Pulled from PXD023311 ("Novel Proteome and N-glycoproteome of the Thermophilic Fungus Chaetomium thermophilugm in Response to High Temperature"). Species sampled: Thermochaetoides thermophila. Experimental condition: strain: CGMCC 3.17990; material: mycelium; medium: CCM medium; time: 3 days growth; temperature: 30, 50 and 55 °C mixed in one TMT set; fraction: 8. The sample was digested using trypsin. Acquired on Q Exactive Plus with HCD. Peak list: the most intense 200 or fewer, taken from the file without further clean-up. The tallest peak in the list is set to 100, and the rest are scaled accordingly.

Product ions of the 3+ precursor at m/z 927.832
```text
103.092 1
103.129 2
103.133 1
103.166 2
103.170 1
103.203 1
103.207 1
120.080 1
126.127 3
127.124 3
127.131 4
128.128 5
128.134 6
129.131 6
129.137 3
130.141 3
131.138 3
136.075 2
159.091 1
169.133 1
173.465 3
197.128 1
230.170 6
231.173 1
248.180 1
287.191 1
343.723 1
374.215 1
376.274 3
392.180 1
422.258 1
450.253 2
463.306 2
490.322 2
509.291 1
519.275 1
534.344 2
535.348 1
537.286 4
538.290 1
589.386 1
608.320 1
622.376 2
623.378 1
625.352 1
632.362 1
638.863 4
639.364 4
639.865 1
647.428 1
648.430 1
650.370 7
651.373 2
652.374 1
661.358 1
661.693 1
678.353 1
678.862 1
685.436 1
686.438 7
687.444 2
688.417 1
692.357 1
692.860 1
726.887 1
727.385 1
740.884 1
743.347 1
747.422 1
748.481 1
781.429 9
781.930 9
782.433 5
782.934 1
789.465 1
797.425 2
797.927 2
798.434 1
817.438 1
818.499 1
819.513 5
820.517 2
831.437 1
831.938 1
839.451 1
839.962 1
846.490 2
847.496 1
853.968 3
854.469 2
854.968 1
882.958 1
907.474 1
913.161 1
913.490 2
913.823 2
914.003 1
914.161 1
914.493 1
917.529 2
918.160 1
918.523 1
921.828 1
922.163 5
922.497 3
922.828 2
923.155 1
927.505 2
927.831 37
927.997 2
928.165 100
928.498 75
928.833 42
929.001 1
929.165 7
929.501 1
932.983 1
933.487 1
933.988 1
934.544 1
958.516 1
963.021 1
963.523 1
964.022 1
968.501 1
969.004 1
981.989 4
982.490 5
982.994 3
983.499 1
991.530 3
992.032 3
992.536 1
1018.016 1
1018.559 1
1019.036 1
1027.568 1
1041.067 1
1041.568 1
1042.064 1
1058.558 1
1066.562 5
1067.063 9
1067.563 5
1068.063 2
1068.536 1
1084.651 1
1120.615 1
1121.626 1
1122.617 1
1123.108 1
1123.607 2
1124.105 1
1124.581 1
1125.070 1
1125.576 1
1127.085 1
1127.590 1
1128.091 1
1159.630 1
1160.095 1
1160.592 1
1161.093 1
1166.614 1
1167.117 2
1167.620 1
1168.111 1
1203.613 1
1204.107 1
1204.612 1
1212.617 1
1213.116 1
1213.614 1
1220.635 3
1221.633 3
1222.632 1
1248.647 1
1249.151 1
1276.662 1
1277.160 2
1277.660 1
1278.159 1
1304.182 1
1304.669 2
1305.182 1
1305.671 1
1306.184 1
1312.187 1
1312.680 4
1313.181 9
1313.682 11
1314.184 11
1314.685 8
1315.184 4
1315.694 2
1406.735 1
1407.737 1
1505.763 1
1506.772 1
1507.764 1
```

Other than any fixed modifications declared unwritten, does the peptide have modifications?
Yes - a TMT 6/10/11-plex tag on the N-terminus and a TMT 6/10/11-plex tag on K22.

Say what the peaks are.
376.274 = y(1), 463.306 = y(2), 534.344 = y(3), 647.428 = y(4), 748.481 = y(5), 819.513 = y(6), 934.544 = y(7), 1120.615 = y(8), 638.863 = y(9)(2+), 781.429 = y(12)(2+), 932.983 = y(15)(2+), 968.501 = y(16)(2+), 1066.562 = y(18)(2+), 1166.614 = y(20)(2+), 287.191 = b(1), 450.253 = b(2), 537.286 = b(3), 650.370 = b(4), 747.422 = b(5), 846.490 = b(6), 917.529 = b(7), 1220.635 = b(10), 1505.763 = b(13), 831.437 = b(14)(2+), 981.989 = b(16)(2+), 1124.581 = b(19)(2+), 1160.095 = b(20)(2+), 1203.613 = b(21)(2+), 519.275 = b(3)-H2O, 632.362 = b(4)-H2O, 422.258 = a(2), 509.291 = a(3), 622.376 = a(4), 818.499 = a(6), 921.828 = parent-H2O(3+), 922.163 = parent-NH3(3+), 927.831 = parent(3+), 136.075 = imm Y, 159.091 = imm W, 230.170 = cleaved tag, 126.127 = reporter, 127.124 = reporter, 127.131 = reporter, 128.128 = reporter, 128.134 = reporter, 129.131 = reporter, 129.137 = reporter, 130.141 = reporter, 131.138 = reporter, 231.173 = cleaved tag iso1, 535.348 = y(3) iso1, 538.290 = b(3) iso1, 623.378 = a(4) iso1, 639.364 = y(9)(2+) iso1, 639.865 = y(9)(2+) iso2, 648.430 = y(4) iso1, 651.373 = b(4) iso1, 652.374 = b(4) iso2, 781.930 = y(12)(2+) iso1, 782.433 = y(12)(2+) iso2, 782.934 = y(12)(2+) iso3, 820.517 = y(6) iso1, 831.938 = b(14)(2+) iso1, 847.496 = b(6) iso1, 922.497 = parent-NH3(3+) iso1, 922.828 = parent-NH3(3+) iso2, 923.155 = parent-NH3(3+) iso3, 928.165 = parent(3+) iso1, 928.498 = parent(3+) iso2, 928.833 = parent(3+) iso3, 933.487 = y(15)(2+) iso1, 933.988 = y(15)(2+) iso2, 969.004 = y(16)(2+) iso1, 982.490 = b(16)(2+) iso1, 982.994 = b(16)(2+) iso2, 983.499 = b(16)(2+) iso3, 1067.063 = y(18)(2+) iso1, 1067.563 = y(18)(2+) iso2, 1068.063 = y(18)(2+) iso3, 1121.626 = y(8) iso1, 1160.592 = b(20)(2+) iso1, 1161.093 = b(20)(2+) iso2, 1167.117 = y(20)(2+) iso1, 1167.620 = y(20)(2+) iso2, 1204.107 = b(21)(2+) iso1, 1204.612 = b(21)(2+) iso2, 1221.633 = b(10) iso1, 1222.632 = b(10) iso2, 1506.772 = b(13) iso1, 1507.764 = b(13) iso2

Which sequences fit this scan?
  [TMT6plex]-GYSLPVATSDLGDRWDATLASK[TMT6plex], 99%

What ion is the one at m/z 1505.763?
That's b(13) at m/z 1505.763, in other words the first 13 residues (GYSLPVATSDLGD), charge 1+.

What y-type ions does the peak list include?
y1, y2, y3, y4, y5, y6, y7, y8, y9, y12, y15, y16, y18 and y20.

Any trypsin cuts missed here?
The chain stayed uncut after R14, which makes 1.

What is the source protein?
glucan endo-1,3-beta-D-glucosidase (CTHT_0003990, G0RZS2, Chaetomium thermophilum), residues 551 to 572.